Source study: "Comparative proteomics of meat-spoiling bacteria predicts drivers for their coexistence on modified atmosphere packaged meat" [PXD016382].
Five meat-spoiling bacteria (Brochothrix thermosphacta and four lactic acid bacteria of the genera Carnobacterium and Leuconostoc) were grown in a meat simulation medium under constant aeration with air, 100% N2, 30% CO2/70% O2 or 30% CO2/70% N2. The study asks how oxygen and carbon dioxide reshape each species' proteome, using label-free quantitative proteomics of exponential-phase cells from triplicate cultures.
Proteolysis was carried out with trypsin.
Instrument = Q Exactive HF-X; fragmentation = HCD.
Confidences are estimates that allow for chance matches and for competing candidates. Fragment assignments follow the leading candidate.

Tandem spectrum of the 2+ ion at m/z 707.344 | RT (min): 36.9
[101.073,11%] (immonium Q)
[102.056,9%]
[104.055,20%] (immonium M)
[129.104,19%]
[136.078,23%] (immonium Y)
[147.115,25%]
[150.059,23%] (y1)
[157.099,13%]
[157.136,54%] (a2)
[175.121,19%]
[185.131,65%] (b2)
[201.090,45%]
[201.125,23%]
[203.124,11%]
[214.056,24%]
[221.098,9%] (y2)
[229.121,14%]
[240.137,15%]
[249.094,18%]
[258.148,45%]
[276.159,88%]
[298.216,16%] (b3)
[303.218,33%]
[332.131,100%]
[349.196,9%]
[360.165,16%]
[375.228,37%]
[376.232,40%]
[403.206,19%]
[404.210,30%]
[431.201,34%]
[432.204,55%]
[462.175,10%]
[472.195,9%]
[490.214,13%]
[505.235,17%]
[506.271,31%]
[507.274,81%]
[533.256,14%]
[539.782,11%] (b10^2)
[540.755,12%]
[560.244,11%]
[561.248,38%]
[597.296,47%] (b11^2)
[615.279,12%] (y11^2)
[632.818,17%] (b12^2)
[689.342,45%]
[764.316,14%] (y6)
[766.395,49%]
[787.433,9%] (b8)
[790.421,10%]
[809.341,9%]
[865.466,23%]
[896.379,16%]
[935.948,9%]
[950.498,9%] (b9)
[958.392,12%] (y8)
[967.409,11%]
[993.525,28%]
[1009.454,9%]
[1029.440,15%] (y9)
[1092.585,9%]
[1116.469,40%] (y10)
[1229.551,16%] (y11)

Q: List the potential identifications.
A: ALISAGHHYQDAM 0.99